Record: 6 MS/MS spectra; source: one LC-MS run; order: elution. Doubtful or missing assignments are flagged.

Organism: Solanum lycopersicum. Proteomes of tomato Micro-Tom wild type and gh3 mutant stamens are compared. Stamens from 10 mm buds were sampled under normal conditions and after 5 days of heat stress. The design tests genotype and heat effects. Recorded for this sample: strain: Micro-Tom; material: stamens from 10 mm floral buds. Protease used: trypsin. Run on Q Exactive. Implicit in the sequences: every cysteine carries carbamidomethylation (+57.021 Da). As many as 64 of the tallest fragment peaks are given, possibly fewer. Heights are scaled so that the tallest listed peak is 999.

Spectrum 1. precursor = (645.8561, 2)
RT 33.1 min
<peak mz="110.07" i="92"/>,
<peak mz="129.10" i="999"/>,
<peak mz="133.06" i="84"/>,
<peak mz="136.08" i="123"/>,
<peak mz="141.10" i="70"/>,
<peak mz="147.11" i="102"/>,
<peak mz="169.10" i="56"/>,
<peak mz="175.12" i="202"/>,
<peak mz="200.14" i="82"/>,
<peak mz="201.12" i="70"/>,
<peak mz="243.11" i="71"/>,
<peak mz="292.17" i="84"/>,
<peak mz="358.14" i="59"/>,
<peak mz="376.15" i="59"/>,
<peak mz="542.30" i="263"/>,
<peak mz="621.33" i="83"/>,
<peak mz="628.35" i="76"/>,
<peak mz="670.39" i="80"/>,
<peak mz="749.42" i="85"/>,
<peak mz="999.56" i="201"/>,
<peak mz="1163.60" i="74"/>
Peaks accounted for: [(133.06, "y1 +N"), (542.30, "y5"), (670.39, "y6 +K"), (999.56, "y9 +TEV"), (292.17, "b2 +KY"), (621.33, "b5 +TEV"), (749.42, "b6 +K"), (243.11, "y2-H2O"), (136.08, "immonium Y")]
Rank 1: KYTEVKPALQN
Assignment confidence: 0.90
Error: -0.2 ppm
Matched intensity: 36%

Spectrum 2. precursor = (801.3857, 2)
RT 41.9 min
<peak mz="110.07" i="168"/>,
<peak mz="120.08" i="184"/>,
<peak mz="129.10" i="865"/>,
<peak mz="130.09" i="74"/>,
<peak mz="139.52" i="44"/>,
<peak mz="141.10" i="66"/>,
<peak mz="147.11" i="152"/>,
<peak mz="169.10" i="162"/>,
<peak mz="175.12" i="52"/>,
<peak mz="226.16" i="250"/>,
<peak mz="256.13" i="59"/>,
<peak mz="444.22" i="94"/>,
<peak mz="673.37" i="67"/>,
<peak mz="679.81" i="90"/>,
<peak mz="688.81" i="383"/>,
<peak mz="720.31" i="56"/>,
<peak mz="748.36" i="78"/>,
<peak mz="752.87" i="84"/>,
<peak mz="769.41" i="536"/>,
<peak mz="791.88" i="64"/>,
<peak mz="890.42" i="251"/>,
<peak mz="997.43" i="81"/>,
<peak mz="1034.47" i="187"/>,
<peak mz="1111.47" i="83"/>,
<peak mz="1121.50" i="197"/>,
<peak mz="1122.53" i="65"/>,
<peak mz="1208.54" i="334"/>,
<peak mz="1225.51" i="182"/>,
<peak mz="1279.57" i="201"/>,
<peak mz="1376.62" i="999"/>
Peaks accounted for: [(175.12, "y1 +R"), (444.22, "y4 +GPD"), (890.42, "y7 +PWY"), (1034.47, "y9 +GS"), (1121.50, "y10 +S"), (1208.54, "y11 +S"), (1279.57, "y12 +A"), (1376.62, "y13 +P"), (688.81, "y13^2+"), (752.87, "y14^2+ +K"), (226.16, "b2 +PK"), (679.81, "y13-H2O^2+"), (141.10, "int(PA-CO)"), (169.10, "int(PA)"), (256.13, "int(PAS)")]
Rank 1: PKPASSGSPWYGPDR
Assignment confidence: 0.99
Error: -4.1 ppm
Matched intensity: 56%

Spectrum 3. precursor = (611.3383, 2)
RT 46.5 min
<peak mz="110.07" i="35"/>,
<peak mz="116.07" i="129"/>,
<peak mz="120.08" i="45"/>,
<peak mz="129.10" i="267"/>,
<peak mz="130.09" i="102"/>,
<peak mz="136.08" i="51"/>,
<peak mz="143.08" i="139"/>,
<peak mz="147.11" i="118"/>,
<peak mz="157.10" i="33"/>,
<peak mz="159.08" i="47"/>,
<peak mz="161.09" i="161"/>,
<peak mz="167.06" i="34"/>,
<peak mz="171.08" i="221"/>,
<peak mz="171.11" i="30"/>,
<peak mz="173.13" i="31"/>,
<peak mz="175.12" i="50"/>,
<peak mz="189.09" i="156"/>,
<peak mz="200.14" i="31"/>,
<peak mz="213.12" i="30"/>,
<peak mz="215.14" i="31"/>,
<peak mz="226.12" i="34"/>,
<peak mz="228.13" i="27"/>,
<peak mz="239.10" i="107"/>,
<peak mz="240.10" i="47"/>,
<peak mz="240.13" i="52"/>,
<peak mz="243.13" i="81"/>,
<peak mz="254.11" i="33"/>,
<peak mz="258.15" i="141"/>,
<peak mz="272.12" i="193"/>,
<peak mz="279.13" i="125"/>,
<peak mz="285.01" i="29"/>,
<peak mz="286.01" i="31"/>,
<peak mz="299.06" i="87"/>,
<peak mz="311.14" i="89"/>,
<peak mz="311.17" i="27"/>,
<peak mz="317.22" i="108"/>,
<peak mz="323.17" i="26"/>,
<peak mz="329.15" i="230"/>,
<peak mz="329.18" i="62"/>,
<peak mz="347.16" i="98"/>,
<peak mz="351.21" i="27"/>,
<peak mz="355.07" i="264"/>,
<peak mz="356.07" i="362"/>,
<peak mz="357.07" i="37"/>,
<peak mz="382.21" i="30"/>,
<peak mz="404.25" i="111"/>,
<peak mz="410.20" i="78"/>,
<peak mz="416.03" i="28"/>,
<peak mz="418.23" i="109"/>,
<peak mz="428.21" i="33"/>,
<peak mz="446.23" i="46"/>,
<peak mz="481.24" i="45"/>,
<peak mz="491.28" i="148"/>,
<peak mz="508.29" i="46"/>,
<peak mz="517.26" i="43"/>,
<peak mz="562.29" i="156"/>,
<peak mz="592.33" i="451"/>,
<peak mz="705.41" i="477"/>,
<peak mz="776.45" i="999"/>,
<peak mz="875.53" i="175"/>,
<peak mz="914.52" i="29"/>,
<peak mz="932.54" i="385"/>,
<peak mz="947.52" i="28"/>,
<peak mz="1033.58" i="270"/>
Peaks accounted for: [(147.11, "y1 +K"), (317.22, "y3 +GL"), (404.25, "y4 +S"), (491.28, "y5 +S"), (592.33, "y6 +T"), (705.41, "y7 +I"), (776.45, "y8 +A"), (932.54, "y10 +GV"), (1033.58, "y11 +T"), (189.09, "b2 +ST"), (347.16, "b4 +TG"), (446.23, "b5 +V"), (517.26, "b6 +A"), (129.10, "y1-H2O"), (130.09, "y1-NH3"), (508.29, "y11-H2O^2+"), (171.08, "b2-H2O"), (272.12, "b3-H2O"), (329.15, "b4-H2O"), (428.21, "b5-H2O"), (161.09, "a2"), (418.23, "a5"), (157.10, "int(GV)"), (159.08, "int(TG)"), (171.11, "int(VA)"), (215.14, "int(IT)"), (228.13, "int(GVA)"), (240.13, "int(TGV-H2O)"), (258.15, "int(TGV)"), (329.18, "int(TGVA)")]
Rank 1: STTGVAITSSGLK
Assignment confidence: 0.99
Error: +0.7 ppm
Matched intensity: 67%

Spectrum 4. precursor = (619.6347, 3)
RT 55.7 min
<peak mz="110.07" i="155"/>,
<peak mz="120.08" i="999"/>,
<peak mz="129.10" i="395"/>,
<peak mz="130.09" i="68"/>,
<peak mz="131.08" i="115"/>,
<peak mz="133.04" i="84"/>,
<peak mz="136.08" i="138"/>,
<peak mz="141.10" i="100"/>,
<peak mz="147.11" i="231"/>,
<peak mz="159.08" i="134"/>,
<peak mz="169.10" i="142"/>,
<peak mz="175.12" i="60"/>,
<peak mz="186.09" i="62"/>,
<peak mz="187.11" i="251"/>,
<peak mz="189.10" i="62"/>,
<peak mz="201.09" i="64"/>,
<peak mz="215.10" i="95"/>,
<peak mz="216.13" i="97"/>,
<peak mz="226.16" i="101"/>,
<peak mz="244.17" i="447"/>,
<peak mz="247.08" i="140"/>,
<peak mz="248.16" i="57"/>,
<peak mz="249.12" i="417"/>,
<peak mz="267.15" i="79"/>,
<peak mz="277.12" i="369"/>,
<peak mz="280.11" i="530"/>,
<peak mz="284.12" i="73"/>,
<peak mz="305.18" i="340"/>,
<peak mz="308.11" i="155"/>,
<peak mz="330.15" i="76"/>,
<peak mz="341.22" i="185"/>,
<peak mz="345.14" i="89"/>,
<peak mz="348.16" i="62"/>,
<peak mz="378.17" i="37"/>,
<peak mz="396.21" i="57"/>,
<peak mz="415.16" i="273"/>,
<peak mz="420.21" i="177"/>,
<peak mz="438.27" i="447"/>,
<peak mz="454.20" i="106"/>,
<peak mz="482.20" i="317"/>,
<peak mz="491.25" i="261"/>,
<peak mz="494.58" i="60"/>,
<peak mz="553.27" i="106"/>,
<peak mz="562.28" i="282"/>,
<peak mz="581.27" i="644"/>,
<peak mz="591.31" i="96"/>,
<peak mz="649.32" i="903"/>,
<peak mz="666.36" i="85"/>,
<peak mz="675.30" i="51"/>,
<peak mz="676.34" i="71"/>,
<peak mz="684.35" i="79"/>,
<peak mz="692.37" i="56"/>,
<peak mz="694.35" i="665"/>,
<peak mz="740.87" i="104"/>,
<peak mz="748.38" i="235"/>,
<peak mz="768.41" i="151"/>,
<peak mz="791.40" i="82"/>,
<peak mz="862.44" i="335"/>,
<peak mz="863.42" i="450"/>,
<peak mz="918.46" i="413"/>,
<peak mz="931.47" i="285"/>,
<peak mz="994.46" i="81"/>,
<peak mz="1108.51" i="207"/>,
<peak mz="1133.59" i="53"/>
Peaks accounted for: [(147.11, "y1 +K"), (248.16, "y2 +T"), (305.18, "y3 +G"), (420.21, "y4 +D"), (491.25, "y5 +A"), (562.28, "y6 +A"), (649.32, "y7 +S"), (748.38, "y8 +V"), (159.08, "b2 +SA"), (345.14, "b4 +DA"), (482.20, "b5 +H"), (581.27, "b6 +V"), (694.35, "b7 +L"), (791.40, "b8 +P"), (396.21, "b8^2+"), (862.44, "b9 +A"), (1108.51, "b11 +MD"), (129.10, "y1-H2O"), (130.09, "y1-NH3"), (676.34, "b7-H2O"), (131.08, "a2"), (454.20, "a5"), (553.27, "a6"), (666.36, "a7"), (141.10, "int(PA-CO)"), (169.10, "int(PA)"), (187.11, "int(VS)"), (215.10, "int(DV)"), (247.08, "int(MD)"), (415.16, "int(PAMD)"), (110.07, "immonium H")]
Rank 1: SADAHVLPAMDVSAADGTK as its M+1 isotope
Assignment confidence: 0.99
Matched intensity: 53%

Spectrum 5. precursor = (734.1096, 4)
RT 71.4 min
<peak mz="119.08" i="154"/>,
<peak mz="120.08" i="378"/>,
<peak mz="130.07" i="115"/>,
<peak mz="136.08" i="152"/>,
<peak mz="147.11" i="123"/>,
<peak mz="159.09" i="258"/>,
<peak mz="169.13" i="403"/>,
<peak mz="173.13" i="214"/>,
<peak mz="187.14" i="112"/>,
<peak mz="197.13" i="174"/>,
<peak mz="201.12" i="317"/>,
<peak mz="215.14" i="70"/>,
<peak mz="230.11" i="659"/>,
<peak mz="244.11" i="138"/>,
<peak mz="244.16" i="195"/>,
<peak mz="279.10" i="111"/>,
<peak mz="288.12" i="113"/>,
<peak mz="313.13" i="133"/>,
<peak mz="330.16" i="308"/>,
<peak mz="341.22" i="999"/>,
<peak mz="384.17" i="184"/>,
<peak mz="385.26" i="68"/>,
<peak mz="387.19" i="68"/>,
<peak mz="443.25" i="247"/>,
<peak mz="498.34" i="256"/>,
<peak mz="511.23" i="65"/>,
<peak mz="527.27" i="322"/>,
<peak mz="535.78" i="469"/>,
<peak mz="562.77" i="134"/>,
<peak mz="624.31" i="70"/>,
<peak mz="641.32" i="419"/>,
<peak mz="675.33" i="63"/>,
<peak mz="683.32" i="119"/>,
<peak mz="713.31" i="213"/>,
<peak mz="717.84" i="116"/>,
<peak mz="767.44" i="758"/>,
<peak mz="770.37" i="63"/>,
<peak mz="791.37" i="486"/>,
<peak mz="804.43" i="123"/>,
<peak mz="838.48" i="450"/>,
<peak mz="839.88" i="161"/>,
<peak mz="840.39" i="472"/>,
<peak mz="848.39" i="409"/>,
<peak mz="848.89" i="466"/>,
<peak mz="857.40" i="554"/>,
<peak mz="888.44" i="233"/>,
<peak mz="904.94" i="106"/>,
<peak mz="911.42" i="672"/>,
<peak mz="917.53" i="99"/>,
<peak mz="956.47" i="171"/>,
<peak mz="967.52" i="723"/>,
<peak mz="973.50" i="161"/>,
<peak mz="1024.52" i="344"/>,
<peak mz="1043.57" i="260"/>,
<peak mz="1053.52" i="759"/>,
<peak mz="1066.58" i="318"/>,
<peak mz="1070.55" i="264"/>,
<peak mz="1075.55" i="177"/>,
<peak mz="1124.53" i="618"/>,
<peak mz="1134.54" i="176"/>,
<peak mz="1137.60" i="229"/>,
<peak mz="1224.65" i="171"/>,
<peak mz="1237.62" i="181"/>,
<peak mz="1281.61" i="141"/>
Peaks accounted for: [(147.11, "y1 +K"), (244.16, "y2 +P"), (341.22, "y3 +P"), (641.32, "y7"), (770.37, "y8 +E"), (857.40, "y9 +S"), (956.47, "y10 +V"), (1053.52, "y11 +P"), (527.27, "y11^2+"), (683.32, "b7"), (511.23, "b10^2+ +NHS"), (1134.54, "b11 +I"), (1281.61, "b12 +F"), (791.37, "b14^2+ +WN"), (848.39, "b15^2+ +N"), (904.94, "b16^2+ +L"), (244.11, "b2-H2O"), (839.88, "b15-NH3^2+"), (120.08, "immonium F"), (159.09, "immonium W"), (840.39, "b15-NH3^2+ 13C"), (848.89, "b15^2+ 13C")]
Rank 1: FNGGGHINHSIFWNNLAPVSEGGGEPPK as its M+1 isotope
Assignment confidence: 0.99
Matched intensity: 39%

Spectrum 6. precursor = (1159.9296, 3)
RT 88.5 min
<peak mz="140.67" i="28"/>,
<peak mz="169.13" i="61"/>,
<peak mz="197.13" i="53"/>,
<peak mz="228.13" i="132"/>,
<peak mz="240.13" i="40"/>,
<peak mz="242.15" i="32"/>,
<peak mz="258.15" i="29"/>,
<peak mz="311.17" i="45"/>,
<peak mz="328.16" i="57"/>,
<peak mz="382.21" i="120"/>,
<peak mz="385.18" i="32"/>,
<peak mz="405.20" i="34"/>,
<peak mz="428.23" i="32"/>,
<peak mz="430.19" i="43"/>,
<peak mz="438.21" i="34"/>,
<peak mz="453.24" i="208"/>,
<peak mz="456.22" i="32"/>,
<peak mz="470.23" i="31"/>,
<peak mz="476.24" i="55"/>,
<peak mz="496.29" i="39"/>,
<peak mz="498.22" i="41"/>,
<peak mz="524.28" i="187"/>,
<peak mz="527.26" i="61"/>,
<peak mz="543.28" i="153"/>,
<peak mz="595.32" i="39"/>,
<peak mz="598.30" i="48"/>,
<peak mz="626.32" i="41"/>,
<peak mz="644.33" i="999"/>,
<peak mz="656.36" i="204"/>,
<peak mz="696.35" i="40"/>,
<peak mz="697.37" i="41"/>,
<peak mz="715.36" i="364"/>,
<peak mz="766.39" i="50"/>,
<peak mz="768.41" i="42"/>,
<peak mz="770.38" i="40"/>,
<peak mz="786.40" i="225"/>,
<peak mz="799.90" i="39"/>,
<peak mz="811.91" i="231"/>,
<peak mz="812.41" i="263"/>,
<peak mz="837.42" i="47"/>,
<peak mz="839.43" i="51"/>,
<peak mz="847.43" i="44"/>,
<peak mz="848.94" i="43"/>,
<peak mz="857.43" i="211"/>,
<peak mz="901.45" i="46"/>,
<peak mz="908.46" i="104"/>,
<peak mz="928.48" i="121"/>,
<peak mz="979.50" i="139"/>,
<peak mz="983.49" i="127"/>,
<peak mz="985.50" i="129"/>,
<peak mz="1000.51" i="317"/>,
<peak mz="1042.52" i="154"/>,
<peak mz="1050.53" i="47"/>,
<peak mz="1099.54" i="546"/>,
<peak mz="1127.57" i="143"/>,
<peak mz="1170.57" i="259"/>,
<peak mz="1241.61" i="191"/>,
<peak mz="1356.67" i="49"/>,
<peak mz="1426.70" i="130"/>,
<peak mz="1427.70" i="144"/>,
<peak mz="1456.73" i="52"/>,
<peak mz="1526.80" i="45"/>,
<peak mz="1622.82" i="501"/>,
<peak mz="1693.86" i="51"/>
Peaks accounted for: [(405.20, "y3 +EEK"), (476.24, "y4 +A"), (644.33, "y6 +PA"), (715.36, "y7 +A"), (786.40, "y8 +A"), (857.43, "y9 +A"), (928.48, "y10 +A"), (1127.57, "y13 +GAA"), (799.90, "b18^2+"), (258.15, "y2-H2O"), (626.32, "y6-H2O"), (385.18, "y8-NH3^2+"), (839.43, "y9-H2O"), (527.26, "y12-NH3^2+"), (228.13, "int(VGA)"), (240.13, "int(AAP)"), (242.15, "int(AAV)"), (311.17, "int(PVGG)"), (382.21, "int(PVGGA)"), (453.24, "int(PVGGAA)"), (498.22, "int(PAAEE)")]
Rank 1: KNLGDLIM[+15.9949]NVGAGGGGGAAVSVAAPVGGAAAAAAPAAEEK as its M+1 isotope
Assignment confidence: 0.80
Lower-ranked matches: something unlisted - 0.20